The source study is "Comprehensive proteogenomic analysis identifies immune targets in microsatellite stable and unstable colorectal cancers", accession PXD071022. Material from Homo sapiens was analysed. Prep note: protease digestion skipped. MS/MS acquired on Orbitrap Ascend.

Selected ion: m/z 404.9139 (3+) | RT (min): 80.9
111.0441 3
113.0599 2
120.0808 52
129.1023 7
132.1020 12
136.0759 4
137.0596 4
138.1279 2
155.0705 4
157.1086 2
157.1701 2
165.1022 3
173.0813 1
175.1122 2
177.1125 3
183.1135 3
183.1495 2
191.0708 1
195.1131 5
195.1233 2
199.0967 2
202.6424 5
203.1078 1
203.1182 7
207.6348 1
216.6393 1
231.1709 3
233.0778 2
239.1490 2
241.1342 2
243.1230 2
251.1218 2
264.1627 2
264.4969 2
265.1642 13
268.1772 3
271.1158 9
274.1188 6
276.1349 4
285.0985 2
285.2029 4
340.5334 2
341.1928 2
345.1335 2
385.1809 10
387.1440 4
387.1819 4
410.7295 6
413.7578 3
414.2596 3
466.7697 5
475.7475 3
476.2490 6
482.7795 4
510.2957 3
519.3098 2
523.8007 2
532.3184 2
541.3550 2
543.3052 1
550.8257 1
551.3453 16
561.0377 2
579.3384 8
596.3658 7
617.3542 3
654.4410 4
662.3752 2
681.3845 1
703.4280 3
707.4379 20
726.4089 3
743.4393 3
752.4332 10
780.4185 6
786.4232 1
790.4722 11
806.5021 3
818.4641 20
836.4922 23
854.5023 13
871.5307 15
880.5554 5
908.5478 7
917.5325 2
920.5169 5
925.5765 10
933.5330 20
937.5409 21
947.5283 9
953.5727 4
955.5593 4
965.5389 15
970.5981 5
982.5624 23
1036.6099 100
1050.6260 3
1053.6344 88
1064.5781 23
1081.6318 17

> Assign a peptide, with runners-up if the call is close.
RKFFKFQVL
Posterior probability: 0.99

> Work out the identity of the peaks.
  120.0808 F immonium
  132.1020 y1
  207.6348 b3-18^2+
  216.6393 b3^2+
  231.1709 y2
  268.1772 b2-17
  285.2029 b2
  414.2596 b3-18
  482.7795 b7-18^2+
  532.3184 b8-18^2+
  551.3453 a4
  579.3384 b4
  707.4379 b5
  836.4922 b6-18
  854.5023 b6
  965.5389 b7-17
  982.5624 b7
  1053.6344 a8
  1081.6318 b8

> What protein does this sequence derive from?
Trafficking protein particle complex subunit 13 (TRAPPC13, A5PLN9), residues 161 to 169.

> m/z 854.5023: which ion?
The ion b6 accounts for m/z 854.5023: the first 6 residues (RKFFKF), charge 1+.

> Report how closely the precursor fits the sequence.
That is an error of +1.6 ppm, since the calculated m/z is 404.9132.

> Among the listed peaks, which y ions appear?
y1 and y2.